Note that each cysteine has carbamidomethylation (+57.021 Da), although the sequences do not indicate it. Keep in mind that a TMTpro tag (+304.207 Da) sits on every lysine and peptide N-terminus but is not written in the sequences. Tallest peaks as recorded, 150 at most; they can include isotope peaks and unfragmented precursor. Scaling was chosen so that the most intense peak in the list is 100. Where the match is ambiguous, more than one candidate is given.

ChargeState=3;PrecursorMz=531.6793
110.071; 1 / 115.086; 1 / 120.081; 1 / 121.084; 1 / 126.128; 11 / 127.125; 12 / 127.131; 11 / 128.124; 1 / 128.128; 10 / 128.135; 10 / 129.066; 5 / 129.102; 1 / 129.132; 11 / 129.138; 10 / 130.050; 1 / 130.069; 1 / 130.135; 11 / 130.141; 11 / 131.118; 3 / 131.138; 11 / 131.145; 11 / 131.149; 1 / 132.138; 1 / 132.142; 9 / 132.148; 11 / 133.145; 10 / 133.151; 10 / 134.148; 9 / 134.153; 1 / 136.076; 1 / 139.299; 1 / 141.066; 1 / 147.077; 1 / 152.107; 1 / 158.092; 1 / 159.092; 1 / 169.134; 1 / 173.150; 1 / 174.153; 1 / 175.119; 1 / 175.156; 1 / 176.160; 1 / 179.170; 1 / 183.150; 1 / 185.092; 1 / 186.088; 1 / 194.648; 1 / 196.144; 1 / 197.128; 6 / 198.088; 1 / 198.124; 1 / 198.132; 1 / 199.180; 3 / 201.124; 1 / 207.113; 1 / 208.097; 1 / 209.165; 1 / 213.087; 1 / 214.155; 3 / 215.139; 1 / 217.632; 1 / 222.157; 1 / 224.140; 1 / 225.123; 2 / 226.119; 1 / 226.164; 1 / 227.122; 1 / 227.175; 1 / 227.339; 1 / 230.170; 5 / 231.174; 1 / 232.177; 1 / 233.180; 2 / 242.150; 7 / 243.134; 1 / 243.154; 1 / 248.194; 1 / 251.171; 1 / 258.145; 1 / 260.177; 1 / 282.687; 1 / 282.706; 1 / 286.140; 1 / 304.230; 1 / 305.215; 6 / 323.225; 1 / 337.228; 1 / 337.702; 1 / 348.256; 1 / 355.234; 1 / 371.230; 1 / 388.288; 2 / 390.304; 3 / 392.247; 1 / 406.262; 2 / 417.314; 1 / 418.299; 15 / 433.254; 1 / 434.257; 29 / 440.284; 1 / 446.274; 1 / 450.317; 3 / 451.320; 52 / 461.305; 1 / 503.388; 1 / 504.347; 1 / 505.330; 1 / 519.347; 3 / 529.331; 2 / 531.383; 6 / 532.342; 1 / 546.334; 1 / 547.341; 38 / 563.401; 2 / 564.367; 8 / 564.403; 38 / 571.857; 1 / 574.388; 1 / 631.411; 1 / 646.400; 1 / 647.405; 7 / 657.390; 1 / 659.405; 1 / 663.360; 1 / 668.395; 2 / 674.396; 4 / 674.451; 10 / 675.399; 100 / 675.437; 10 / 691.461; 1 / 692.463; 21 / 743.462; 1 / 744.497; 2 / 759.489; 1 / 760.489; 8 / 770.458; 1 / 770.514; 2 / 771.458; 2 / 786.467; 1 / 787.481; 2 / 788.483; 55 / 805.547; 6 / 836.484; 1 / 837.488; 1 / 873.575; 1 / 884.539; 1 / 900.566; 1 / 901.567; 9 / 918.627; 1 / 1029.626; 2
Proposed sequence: EIQLLQLK
P(correct): 99%
Molecular formula: C61[13C]14H131N13[15N]4O19; Error: +0.2 ppm; Cleavages seen: 7 of 7; Residues whose order the peaks leave open: none
Marked peaks:
* 126.128 = tag reporter
* 127.125 = tag reporter
* 127.131 = tag reporter
* 128.124 = tag reporter
* 128.128 = tag reporter
* 128.135 = tag reporter
* 129.132 = tag reporter
* 129.138 = tag reporter
* 130.135 = tag reporter
* 130.141 = tag reporter
* 131.138 = tag reporter
* 131.145 = tag reporter
* 131.149 = tag reporter
* 132.138 = tag reporter
* 132.142 = tag reporter
* 132.148 = tag reporter
* 133.145 = tag reporter
* 133.151 = tag reporter
* 134.148 = tag reporter
* 134.153 = tag reporter
* 199.180 = LL-CO internal
* 214.155 = IQ-CO internal
* 226.164 = y1^2
* 227.175 = LL internal
* 242.150 = IQ internal
* 243.154 = IQ internal 13C
* 282.706 = y2^2
* 305.215 = tag ion
* 355.234 = IQL internal
* 406.262 = a1
* 434.257 = b1
* 451.320 = y1
* 519.347 = a2
* 529.331 = b2-H2O
* 547.341 = b2
* 564.403 = y2
* 647.405 = a3
* 657.390 = b3-H2O
* 674.451 = y3-H2O
* 675.399 = b3
* 675.437 = y3-NH3
* 692.463 = y3
* 760.489 = a4
* 771.458 = b4-NH3
* 788.483 = b4
* 805.547 = y4
* 873.575 = a5
* 884.539 = b5-NH3
* 901.567 = b5
* 918.627 = y5
* 1029.626 = b6

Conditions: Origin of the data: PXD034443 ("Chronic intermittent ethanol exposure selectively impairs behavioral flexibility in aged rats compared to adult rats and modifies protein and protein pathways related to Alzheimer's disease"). Species sampled: Rattus norvegicus. Experimental condition: material: hippocampus; time: young adult (8 weeks old at start); tmt mix: ethanol gavage and water gavage rats; fraction: 13. The digesting enzyme was trypsin. Spectra from Q Exactive HF.